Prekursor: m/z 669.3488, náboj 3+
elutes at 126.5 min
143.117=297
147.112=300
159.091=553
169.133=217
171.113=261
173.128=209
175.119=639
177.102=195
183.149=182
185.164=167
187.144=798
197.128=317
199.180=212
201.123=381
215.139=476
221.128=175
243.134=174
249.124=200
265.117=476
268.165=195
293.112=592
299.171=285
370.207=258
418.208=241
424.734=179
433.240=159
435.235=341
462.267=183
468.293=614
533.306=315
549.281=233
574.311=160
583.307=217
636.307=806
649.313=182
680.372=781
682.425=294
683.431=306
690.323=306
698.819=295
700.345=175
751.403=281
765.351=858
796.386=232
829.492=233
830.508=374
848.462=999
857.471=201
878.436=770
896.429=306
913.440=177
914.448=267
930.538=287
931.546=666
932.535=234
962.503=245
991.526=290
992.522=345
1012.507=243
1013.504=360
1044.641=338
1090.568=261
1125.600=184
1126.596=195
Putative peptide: GLQALGQTFGANPAFASSLR, 0.90
PTMs: none | Bond coverage: 11 of 19 | Protein match: Capping protein, Arp2/3 and myosin-I linker protein 3 (Carmil3, Q3UFQ8) | Position in protein: 318-337
Peak labels:
m/z 848.46: y8+
m/z 680.37: y6+
m/z 175.12: y1+
m/z 533.31: y5+
m/z 143.12: a2+
m/z 299.17: b3+
m/z 751.40: y7+
m/z 171.11: b2+
m/z 1090.57: y11+
m/z 370.21: b4+
m/z 962.50: y9+
m/z 462.27: y4+
m/z 424.73: y8++
Apparently also in the isolation window: KDPELWGSVLLESNPYR (3+), giving y3+ 435.24, y4+ 549.28, b5+ 583.31, y5+ 636.31, y6+ 765.35, y7+ 878.44, b8+ 913.44, y8+ 991.53, b9+ 1012.51, b10+ 1125.60

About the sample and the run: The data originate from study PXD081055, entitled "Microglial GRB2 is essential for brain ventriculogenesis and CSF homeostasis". Sample from Mus musculus. Digestion protease: trypsin. For these measurements the instrument was Q Exactive Plus and fragmentation was done by HCD.